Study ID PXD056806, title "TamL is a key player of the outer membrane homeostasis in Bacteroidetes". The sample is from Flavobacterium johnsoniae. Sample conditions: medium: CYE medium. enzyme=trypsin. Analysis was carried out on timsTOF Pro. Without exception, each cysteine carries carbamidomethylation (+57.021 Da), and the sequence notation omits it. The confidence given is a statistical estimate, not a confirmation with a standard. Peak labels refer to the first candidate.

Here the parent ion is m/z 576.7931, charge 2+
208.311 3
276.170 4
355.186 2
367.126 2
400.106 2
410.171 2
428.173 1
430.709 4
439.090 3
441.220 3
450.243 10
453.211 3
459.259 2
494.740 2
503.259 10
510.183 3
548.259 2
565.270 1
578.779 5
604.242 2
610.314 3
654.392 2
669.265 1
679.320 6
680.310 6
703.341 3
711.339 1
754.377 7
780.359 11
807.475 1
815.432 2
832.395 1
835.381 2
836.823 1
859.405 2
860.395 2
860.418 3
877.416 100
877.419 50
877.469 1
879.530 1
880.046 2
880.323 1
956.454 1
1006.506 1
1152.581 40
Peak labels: y4 450.243 | y5 565.270 | y6 679.320 | y7 780.359 | y8 877.416 | y9^2+ 503.259 | b2 276.170 | b6 703.341 | y8-H2O 859.405 | y8-NH3 860.395 | y9-NH3^2+ 494.740 | parent 1152.581
Proposed peptide: FKPTNDAGFR (prob. 0.99)
Modified residues: none
Formula: C52H77N15O15
Calculated monoisotopic mass: 1151.5724 Da
Intensity explained: 60%
Cleavages seen: 6 of 9
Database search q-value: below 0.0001
Protein match: Long-chain fatty acid transport protein (SAMN05444388_102519, A0A1M5JH20)
Residues: 386-395
Species: Flavobacterium johnsoniae
Measured neutral mass: 1151.572 Da